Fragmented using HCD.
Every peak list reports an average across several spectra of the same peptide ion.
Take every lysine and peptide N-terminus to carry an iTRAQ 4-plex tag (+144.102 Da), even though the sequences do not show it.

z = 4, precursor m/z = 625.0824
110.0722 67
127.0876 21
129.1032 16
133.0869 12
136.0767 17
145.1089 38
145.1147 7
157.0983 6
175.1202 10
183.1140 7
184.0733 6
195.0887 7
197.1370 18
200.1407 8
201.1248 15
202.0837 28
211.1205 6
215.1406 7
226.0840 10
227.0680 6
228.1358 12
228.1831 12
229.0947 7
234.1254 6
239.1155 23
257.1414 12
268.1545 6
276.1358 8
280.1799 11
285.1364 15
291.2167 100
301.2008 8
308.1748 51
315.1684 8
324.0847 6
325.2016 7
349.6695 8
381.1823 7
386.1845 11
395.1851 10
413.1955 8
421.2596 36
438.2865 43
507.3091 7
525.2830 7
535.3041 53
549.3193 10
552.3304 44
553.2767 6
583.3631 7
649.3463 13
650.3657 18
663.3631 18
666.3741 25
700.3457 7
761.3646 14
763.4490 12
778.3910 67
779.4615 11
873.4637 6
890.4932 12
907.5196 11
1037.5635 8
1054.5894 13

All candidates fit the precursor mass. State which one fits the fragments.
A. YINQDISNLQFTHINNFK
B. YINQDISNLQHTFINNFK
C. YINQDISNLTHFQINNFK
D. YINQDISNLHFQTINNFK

Answer: C
b and y ions that find a matching peak: 10 for A, 10 for B, 12 for C and 10 for D.

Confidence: near certain, 99%
Assigned peaks: 291.22 [y1]; 110.07 [immonium H]; 778.39 [b5]; 535.30 [b3]; 308.17 [b1]; 552.33 [y3]; 438.29 [y2]; 145.11 [intact tag]; 421.26 [b2]; 202.08 [internal-SN]; 666.37 [y4]; 239.12 [internal-TH]; 663.36 [b4]; 136.08 [immonium Y]; 201.12 [internal-IS]; 285.14 [internal-HF]; 761.36 [b5-17]; 1054.59 [y7]; 649.35 [y4-17]; 257.14 [internal-HF-28]; 890.49 [y6-17]; 228.14 [internal-IN]; 779.46 [y5]; 280.18 [a1]; 907.52 [y6]; 386.18 [internal-THF]; 200.14 [internal-IN-28]; 276.14 [internal-FQ]; 413.20 [internal-HFQ]; 315.17 [internal-ISN]; 1037.56 [y7-17]; 229.09 [internal-NN]; 183.11 [internal-IS-18]; 507.31 [a3]; 215.14 [internal-LT]; 211.12 [internal-TH-28]; 184.07 [internal-SN-18]; 268.15 [y3-17^2]; 873.46 [b6-18]